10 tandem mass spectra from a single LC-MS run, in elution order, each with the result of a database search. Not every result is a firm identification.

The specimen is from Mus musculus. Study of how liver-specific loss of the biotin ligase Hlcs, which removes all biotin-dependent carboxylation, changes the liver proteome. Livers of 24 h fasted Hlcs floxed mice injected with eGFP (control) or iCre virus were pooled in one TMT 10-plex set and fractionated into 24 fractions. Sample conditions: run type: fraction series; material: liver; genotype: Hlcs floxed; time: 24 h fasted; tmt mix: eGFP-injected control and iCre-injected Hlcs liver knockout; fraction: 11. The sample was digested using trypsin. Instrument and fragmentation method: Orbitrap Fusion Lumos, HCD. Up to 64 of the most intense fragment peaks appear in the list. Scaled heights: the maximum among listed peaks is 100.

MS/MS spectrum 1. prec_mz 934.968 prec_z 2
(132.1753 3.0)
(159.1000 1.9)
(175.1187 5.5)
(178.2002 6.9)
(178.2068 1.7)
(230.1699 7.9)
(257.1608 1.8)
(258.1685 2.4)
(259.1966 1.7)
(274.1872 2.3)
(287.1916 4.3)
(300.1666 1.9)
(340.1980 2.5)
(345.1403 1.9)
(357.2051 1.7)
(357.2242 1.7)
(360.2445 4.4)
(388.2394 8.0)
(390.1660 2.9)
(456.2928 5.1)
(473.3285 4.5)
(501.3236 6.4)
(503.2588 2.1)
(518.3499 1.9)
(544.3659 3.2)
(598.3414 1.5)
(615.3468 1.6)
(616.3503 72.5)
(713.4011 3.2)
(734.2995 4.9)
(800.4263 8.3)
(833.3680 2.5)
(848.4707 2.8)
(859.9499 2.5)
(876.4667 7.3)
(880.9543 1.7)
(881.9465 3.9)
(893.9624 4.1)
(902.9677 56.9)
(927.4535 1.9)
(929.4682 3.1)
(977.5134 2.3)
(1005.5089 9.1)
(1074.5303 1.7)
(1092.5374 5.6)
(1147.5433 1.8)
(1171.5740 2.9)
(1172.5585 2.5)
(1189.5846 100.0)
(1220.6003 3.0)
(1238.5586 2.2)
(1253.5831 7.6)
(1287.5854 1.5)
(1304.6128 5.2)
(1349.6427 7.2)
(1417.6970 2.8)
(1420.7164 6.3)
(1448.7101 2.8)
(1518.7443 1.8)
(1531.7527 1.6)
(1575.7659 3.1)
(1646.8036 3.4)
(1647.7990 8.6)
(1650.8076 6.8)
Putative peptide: [TMT6plex]-GTLDPYESQEVM[Oxidation]VR [confident, 99%]
What each peak is: 175.1187 [y1], 230.1699 [intact tag], 257.1608 [y2-NH3], 259.1966 [a1], 274.1872 [y2], 287.1916 [b1], 345.1403 [ESQ internal], 357.2242 [y3-CH4SO], 360.2445 [a2], 388.2394 [b2], 390.1660 [PYE internal], 456.2928 [y4-CH4SO], 473.3285 [a3], 501.3236 [b3], 598.3414 [b4-H2O], 616.3503 [b4], 713.4011 [b5], 734.2995 [PYESQE internal], 800.4263 [y7-CH4SO], 848.4707 [a6], 876.4667 [b6], 902.9677 [parent-CH4SO 2+], 929.4682 [y8-CH4SO], 977.5134 [a7], 1005.5089 [b7], 1074.5303 [b8-H2O], 1092.5374 [b8], 1189.5846 [y10-CH4SO], 1220.6003 [b9], 1253.5831 [y10], 1304.6128 [y11-CH4SO], 1349.6427 [b10], 1417.6970 [y12-CH4SO], 1420.7164 [a11], 1448.7101 [b11], 1518.7443 [y13-CH4SO], 1531.7527 [b12-CH4SO]

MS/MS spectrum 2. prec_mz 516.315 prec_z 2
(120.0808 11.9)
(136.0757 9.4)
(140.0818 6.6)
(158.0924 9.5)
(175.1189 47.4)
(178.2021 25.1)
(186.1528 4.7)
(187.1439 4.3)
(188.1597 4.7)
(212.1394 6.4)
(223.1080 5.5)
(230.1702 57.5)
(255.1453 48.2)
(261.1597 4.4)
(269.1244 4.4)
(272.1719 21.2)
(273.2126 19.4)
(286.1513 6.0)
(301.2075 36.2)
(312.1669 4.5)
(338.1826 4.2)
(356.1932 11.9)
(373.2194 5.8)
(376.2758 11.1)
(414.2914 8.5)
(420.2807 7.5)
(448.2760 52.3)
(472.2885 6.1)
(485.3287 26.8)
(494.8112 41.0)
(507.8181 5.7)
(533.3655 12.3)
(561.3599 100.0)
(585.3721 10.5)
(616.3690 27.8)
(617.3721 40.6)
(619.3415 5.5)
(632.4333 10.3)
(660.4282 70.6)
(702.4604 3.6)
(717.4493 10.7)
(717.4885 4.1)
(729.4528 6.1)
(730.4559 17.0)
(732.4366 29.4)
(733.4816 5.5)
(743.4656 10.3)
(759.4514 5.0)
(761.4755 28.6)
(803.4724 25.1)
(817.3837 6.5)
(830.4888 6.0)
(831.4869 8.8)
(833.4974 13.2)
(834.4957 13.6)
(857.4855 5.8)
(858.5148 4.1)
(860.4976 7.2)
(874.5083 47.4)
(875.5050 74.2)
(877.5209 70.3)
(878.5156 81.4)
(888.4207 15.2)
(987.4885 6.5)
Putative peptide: [TMT6plex]-ALAMLQR [leaning, 80%] or [TMT6plex]-ALAMIQR [doubtful, 10%]
I/L variants: identical fragment masses.
What each peak is (best match): 158.0924 [y1-NH3], 175.1189 [y1], 230.1702 [intact tag], 273.2126 [a1], 286.1513 [y2-NH3], 301.2075 [b1], 414.2914 [b2], 485.3287 [b3], 616.3690 [b4], 729.4528 [b5]

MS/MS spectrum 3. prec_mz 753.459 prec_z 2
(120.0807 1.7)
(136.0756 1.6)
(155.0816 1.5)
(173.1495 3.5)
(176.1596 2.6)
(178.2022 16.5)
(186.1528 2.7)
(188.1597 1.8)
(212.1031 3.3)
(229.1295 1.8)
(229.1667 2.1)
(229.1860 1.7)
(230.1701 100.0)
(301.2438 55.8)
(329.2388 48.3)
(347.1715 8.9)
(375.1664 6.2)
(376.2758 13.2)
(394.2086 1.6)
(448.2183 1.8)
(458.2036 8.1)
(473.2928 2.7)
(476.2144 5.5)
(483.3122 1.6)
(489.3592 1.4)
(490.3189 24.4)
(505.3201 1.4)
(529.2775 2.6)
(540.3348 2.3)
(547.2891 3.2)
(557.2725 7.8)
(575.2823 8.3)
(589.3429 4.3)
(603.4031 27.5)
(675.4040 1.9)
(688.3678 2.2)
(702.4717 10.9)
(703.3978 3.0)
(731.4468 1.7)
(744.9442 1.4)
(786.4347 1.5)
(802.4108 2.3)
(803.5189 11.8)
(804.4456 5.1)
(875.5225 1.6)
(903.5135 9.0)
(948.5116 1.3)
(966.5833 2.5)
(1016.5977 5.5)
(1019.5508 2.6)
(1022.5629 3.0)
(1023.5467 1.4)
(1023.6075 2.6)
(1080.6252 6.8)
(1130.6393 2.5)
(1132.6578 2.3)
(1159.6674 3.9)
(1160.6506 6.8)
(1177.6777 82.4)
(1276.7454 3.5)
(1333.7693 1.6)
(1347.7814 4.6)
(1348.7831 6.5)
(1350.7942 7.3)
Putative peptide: [TMT6plex]-VPGGYTVINK[TMT6plex] [confident, 99%]
What each peak is: 136.0756 [imm(Y)], 155.0816 [PG internal], 212.1031 [PGG internal], 230.1701 [intact tag], 301.2438 [a1], 329.2388 [b1], 375.1664 [PGGY internal], 376.2758 [y1], 473.2928 [y2-NH3], 476.2144 [PGGYT internal], 483.3122 [b3], 490.3189 [y2], 540.3348 [b4], 575.2823 [PGGYTV internal], 589.3429 [y9 2+], 603.4031 [y3], 675.4040 [a5], 702.4717 [y4], 703.3978 [b5], 744.9442 [parent-NH3 2+], 786.4347 [b6-H2O], 803.5189 [y5], 804.4456 [b6], 875.5225 [a7], 903.5135 [b7], 966.5833 [y6], 1016.5977 [b8], 1023.6075 [y7], 1080.6252 [y8], 1130.6393 [b9], 1159.6674 [y9-H2O], 1160.6506 [y9-NH3], 1177.6777 [y9]

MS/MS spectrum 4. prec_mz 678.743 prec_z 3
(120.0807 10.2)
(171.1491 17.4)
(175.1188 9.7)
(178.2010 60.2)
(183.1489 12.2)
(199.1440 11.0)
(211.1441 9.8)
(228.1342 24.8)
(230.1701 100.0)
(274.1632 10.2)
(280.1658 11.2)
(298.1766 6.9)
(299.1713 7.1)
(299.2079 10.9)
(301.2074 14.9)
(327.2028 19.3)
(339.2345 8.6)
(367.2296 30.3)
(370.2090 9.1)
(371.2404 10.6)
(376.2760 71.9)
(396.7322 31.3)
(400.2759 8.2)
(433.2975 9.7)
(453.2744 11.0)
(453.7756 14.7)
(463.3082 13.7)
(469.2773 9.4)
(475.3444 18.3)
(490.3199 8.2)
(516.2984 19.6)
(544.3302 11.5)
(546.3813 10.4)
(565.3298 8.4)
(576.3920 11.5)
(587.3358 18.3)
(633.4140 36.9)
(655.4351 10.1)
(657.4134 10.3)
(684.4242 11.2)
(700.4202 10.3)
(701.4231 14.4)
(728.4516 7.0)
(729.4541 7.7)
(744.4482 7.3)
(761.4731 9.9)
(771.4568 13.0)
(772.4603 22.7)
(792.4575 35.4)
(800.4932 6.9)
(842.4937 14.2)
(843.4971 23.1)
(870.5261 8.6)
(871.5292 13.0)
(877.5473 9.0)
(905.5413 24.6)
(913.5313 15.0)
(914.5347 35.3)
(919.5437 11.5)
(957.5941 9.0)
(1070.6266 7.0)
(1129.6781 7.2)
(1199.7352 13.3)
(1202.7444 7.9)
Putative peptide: [TMT6plex]-HPTLNLPLSAQGTVK[TMT6plex] [confident, 99%]
What each peak is: 230.1701 [intact tag], 274.1632 [b3-H2O 2+], 280.1658 [PLS-H2O internal], 298.1766 [PLS internal], 339.2345 [a1], 367.2296 [b1], 376.2760 [y1], 396.7322 [b5 2+], 453.2744 [b6 2+], 475.3444 [y2], 565.3298 [b3], 576.3920 [y3], 633.4140 [y4], 744.4482 [y5-NH3], 761.4731 [y5], 792.4575 [b5], 877.5473 [a6], 905.5413 [b6], 919.5437 [y7], 1129.6781 [y9]

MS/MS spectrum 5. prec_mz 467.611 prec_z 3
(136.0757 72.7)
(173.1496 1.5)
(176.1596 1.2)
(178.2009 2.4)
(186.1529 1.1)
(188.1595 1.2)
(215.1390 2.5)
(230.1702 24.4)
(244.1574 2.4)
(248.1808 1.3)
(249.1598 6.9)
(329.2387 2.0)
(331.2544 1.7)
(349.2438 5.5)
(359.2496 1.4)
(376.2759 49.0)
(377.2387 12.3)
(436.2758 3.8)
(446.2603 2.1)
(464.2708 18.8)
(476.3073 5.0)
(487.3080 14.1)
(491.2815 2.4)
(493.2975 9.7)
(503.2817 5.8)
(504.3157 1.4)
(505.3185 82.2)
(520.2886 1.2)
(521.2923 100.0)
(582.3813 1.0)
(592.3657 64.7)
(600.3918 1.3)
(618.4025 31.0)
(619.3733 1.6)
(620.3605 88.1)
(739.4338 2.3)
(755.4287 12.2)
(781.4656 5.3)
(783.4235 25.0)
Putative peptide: [TMT6plex]-FSGVYLEK[TMT6plex] [confident, 99%]
What each peak is: 136.0757 [imm(Y)], 230.1702 [intact tag], 244.1574 [y2-H2O 2+], 349.2438 [a1], 359.2496 [y1-NH3], 376.2759 [y1], 377.2387 [b1], 436.2758 [a2], 446.2603 [b2-H2O], 464.2708 [b2], 487.3080 [y2-H2O], 493.2975 [a3], 503.2817 [b3-H2O], 505.3185 [y2], 521.2923 [b3], 592.3657 [a4], 600.3918 [y3-H2O], 618.4025 [y3], 620.3605 [b4], 755.4287 [a5], 781.4656 [y4], 783.4235 [b5]

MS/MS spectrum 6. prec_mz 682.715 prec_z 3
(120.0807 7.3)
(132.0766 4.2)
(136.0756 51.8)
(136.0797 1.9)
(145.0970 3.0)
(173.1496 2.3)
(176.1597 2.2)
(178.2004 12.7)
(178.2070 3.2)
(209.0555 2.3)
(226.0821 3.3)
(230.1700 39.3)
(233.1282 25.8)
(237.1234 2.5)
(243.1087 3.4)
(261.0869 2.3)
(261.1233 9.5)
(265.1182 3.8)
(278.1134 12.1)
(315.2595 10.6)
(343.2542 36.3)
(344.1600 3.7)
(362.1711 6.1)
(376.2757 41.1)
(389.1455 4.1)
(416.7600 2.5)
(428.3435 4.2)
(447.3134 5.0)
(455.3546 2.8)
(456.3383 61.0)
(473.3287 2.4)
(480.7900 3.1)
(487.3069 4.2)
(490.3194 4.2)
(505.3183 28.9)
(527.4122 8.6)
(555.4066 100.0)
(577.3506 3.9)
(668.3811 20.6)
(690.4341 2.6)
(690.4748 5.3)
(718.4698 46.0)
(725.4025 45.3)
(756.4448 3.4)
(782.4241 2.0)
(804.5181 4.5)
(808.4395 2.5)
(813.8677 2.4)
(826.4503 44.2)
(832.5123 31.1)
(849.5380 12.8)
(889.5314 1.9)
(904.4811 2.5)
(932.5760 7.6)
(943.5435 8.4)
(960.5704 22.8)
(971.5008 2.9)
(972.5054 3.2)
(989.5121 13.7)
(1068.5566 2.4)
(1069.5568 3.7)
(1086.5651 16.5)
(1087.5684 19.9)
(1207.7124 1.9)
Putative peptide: [TMT6plex]-IIVYNQPYTGYEK[TMT6plex] [confident, 99%]
What each peak is: 136.0756 [imm(Y)], 230.1700 [intact tag], 233.1282 [PY-CO internal], 237.1234 [YT-CO internal], 243.1087 [NQ internal], 261.1233 [PY internal], 265.1182 [YT internal], 278.1134 [YN internal], 315.2595 [a1], 343.2542 [b1], 344.1600 [PYT-H2O internal], 362.1711 [PYT internal], 376.2757 [y1], 428.3435 [a2], 456.3383 [b2], 487.3069 [y2-H2O], 505.3183 [y2], 527.4122 [a3], 555.4066 [b3], 668.3811 [y3], 690.4748 [a4], 718.4698 [b4], 725.4025 [y4], 804.5181 [a5], 808.4395 [y5-H2O], 826.4503 [y5], 832.5123 [b5], 932.5760 [a6], 943.5435 [b6-NH3], 960.5704 [b6], 971.5008 [y6-H2O], 972.5054 [y6-H2O isotope], 989.5121 [y6], 1068.5566 [y7-H2O], 1086.5651 [y7], 1087.5684 [y7 isotope]
Likely interfering peptide: [TMT6plex]-GLTPTGM[Oxidation]LPSGVLSGGK[TMT6plex], 3+, precursor 682.73. Ions: 490.3194 [y3], 577.3506 [y4], 690.4341 [y5], 756.4448 [b6]

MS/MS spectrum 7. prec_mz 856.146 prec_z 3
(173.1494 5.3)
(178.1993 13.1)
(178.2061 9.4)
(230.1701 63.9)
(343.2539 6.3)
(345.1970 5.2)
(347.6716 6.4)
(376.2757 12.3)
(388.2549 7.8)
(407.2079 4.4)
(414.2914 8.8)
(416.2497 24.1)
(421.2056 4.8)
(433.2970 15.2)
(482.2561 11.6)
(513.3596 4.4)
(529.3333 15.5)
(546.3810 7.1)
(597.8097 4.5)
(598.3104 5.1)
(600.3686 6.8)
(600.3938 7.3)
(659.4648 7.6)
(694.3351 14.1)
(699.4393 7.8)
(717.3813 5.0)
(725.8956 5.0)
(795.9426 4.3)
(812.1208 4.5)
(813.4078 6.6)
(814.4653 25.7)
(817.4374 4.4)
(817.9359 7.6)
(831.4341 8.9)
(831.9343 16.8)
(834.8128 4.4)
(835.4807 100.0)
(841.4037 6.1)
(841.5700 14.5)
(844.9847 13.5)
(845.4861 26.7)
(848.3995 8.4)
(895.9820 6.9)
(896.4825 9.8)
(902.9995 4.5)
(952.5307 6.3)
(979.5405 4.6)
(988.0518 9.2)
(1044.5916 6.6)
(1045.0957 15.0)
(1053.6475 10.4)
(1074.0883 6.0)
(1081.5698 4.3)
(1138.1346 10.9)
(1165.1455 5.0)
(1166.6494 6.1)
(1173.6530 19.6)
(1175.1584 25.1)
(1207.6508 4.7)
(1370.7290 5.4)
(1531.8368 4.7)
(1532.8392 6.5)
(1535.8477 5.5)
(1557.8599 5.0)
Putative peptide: [TMT6plex]-WLAVDHENVRPDM[Oxidation]VLLGK[TMT6plex] [confident, 99%]
What each peak is: 230.1701 [intact tag], 376.2757 [y1], 388.2549 [a1], 416.2497 [b1], 433.2970 [y2], 529.3333 [b2], 546.3810 [y3], 597.8097 [b8 2+], 598.3104 [b8 2+ isotope], 600.3686 [b3], 659.4648 [y4], 699.4393 [b4], 814.4653 [b5], 831.4341 [b12 2+], 831.9343 [b12 2+ isotope], 834.8128 [parent-CH4SO 3+], 841.5700 [y6-CH4SO], 1053.6475 [y8-CH4SO]

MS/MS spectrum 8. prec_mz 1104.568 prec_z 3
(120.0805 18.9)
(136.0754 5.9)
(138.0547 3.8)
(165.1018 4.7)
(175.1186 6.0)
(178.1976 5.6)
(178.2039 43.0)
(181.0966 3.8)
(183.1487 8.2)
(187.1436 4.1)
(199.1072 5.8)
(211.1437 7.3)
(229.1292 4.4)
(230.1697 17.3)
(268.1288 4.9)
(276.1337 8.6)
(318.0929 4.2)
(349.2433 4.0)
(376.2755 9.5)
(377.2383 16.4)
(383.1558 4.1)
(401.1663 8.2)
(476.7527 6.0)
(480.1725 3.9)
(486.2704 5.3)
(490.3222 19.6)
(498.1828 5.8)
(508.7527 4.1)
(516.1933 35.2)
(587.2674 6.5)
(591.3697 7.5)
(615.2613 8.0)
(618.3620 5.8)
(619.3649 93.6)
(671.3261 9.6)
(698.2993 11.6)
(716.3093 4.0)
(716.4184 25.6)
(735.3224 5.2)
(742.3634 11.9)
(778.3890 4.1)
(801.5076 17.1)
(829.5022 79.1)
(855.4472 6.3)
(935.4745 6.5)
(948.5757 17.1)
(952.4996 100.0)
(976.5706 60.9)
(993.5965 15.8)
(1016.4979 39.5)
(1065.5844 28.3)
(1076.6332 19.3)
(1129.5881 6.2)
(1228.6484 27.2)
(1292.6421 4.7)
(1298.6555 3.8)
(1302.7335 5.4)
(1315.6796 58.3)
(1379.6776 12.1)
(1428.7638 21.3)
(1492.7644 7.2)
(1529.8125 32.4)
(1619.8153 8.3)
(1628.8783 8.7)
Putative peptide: [TMT6plex]-FLEPIFQPTSDDVTISYLPLAHM[Oxidation]FER [confident, 99%]
What each peak is: 120.0805 [imm(F)], 136.0754 [imm(Y)], 175.1186 [y1], 181.0966 [PT-H2O internal], 183.1487 [PI-CO internal], 199.1072 [PT internal], 211.1437 [PI internal], 230.1697 [intact tag], 276.1337 [FQ internal], 318.0929 [SDD internal], 349.2433 [a1], 377.2383 [b1], 401.1663 [PTSD internal], 476.7527 [y8-CH4SO 2+], 486.2704 [PIFQ internal], 490.3222 [b2], 508.7527 [y8 2+], 516.1933 [PTSDD internal], 591.3697 [a3], 615.2613 [PTSDDV internal], 619.3649 [b3], 671.3261 [y5-CH4SO], 716.4184 [b4], 735.3224 [y5], 742.3634 [y6-CH4SO], 801.5076 [a5], 829.5022 [b5], 855.4472 [y7-CH4SO], 948.5757 [a6], 952.4996 [y8-CH4SO], 976.5706 [b6], 1016.4979 [y8], 1065.5844 [y9-CH4SO], 1129.5881 [y9], 1228.6484 [y10-CH4SO], 1292.6421 [y10], 1302.7335 [b9], 1315.6796 [y11-CH4SO], 1379.6776 [y11], 1428.7638 [y12-CH4SO], 1492.7644 [y12], 1529.8125 [y13-CH4SO], 1619.8153 [b12], 1628.8783 [y14-CH4SO]

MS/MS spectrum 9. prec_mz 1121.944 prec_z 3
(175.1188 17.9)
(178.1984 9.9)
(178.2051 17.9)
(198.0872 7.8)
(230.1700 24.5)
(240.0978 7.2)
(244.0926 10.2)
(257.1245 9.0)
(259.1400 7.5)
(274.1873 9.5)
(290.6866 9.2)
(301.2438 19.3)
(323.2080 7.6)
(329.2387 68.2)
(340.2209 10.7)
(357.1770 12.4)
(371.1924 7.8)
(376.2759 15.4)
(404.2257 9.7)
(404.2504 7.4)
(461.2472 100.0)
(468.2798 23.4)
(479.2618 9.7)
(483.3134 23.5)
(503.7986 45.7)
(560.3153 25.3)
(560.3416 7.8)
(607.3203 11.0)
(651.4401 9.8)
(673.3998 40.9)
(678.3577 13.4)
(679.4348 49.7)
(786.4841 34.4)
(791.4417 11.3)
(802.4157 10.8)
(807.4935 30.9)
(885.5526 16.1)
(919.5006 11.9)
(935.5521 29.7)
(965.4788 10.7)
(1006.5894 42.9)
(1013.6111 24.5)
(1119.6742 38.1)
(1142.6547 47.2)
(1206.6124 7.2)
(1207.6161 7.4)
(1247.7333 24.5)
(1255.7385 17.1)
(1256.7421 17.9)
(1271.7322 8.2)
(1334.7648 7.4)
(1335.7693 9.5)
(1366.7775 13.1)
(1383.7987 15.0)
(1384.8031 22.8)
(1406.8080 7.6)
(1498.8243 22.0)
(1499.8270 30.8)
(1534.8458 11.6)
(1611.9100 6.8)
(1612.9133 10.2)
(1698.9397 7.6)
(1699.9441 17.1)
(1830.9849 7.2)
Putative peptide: [TMT6plex]-VPGPVQQALQSAEMSLDQIEQVILVGGATR [confident, 99%]
What each peak is: 175.1188 [y1], 230.1700 [intact tag], 244.0926 [DQ internal], 257.1245 [QQ internal], 259.1400 [y2-NH3], 301.2438 [a1], 329.2387 [b1], 357.1770 [LDQ internal], 371.1924 [QIE internal], 404.2257 [y4], 461.2472 [y5], 479.2618 [PGPVQ internal], 483.3134 [b3], 560.3153 [y6], 607.3203 [PGPVQQ internal], 651.4401 [a5], 673.3998 [y7], 679.4348 [b5], 786.4841 [y8], 807.4935 [b6], 885.5526 [y9], 935.5521 [b7], 1006.5894 [b8], 1013.6111 [y10], 1119.6742 [b9], 1142.6547 [y11], 1247.7333 [b10], 1255.7385 [y12], 1256.7421 [y12 isotope], 1334.7648 [b11], 1335.7693 [b11 isotope], 1366.7775 [y13-NH3], 1383.7987 [y13], 1384.8031 [y13 isotope], 1498.8243 [y14], 1499.8270 [y14 isotope], 1534.8458 [b13], 1611.9100 [y15], 1612.9133 [y15 isotope], 1698.9397 [y16]

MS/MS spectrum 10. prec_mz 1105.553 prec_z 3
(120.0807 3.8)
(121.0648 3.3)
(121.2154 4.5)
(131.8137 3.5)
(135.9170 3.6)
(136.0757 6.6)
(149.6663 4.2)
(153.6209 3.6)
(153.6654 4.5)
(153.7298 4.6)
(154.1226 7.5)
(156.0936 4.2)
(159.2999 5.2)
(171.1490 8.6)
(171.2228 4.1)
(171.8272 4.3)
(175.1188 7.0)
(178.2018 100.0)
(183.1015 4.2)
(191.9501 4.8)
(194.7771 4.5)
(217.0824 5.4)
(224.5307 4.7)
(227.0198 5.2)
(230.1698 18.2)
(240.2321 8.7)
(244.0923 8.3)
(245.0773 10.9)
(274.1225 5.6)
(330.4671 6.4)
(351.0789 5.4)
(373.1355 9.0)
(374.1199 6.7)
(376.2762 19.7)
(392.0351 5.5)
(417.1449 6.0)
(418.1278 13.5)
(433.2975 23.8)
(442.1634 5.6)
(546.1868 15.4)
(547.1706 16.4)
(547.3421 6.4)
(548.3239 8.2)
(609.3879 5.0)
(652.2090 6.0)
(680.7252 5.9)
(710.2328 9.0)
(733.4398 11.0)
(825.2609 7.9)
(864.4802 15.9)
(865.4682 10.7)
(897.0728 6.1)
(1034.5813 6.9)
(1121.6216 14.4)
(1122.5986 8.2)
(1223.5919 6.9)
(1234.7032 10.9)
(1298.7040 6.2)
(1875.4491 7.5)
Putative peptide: [Acetyl]-MDEEYDVIVLGTGLTEC[Carbamidomethyl]ILSGIMSVNGK[TMT6plex] [fairly confident, 90%]
What each peak is: 136.0757 [imm(Y)], 230.1698 [intact tag], 374.1199 [DEE internal], 376.2762 [y1], 418.1278 [b3], 433.2975 [y2], 547.1706 [b4], 547.3421 [y3], 710.2328 [b5], 733.4398 [y5], 825.2609 [b6], 864.4802 [y6], 1034.5813 [y8], 1121.6216 [y9], 1234.7032 [y10]